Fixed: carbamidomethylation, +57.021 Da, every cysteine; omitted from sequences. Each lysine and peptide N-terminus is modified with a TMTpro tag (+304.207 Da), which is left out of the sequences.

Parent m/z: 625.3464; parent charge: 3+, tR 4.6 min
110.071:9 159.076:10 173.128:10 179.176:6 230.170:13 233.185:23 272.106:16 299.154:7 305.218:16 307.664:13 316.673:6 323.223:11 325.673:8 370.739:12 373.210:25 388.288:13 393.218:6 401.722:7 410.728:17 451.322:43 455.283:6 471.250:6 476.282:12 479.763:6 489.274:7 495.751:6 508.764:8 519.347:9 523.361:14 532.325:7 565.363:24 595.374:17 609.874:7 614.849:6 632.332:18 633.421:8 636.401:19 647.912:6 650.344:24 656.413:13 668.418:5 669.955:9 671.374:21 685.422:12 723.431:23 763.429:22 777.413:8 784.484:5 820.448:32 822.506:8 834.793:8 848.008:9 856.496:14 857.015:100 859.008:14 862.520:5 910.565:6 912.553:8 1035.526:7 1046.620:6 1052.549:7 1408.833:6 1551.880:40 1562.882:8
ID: GNSSLGMTVSANK
Probability: 99%
Mods: only the fixed ones
Molecular formula: C66[13C]14H138N18[15N]4O26S
Precursor error: -2.7 ppm
Explained intensity: 27%
Protein match: Multiple PDZ domain protein (MPDZ, O75970)
Measured neutral mass: 1873.017 Da
Fragment annotation:
y1	451.32
b2	476.28
y2	565.36
b4-H2O	632.33
y3	636.40
b4	650.34
y4	723.43
b5	763.43
b6	820.45
y5	822.51
b8-NH3	1035.53
b8	1052.55

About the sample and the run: Taxon: Homo sapiens. Sample details: run type: fraction series; material: spinal cord tissue; extract: high-pH reversed-phase peptide fraction; fraction: 05. The proteins had been digested by trypsin. Measured on Orbitrap Astral (HCD).